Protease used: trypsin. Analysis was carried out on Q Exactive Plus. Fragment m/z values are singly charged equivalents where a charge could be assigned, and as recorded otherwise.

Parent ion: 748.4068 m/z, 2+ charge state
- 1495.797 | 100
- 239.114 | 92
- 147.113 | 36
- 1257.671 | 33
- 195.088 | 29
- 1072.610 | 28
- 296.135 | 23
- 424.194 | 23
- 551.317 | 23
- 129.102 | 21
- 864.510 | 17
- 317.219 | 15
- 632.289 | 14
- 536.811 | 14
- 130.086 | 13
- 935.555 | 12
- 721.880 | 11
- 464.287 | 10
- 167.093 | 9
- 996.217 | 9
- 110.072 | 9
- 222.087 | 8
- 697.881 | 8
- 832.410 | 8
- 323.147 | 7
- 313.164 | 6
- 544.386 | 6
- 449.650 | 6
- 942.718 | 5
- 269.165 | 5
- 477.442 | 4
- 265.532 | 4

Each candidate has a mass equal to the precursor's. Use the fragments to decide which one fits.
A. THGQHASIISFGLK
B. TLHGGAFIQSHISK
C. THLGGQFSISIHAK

A.

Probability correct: 0.99
What each peak is: precursor 1495.797, b2 239.114, y1 147.113, internal-HG 195.088, y10 1072.610, b3 296.135, b4 424.194, y5 551.317, y1-18 129.102, y8 864.510, y3 317.219, b6 632.289, y10^2 536.811, y1-17 130.086, y9 935.555, y4 464.287, internal-HG-28 167.093, Imm-H 110.072, y13^2 697.881, b8 832.410, internal-HGQ 323.147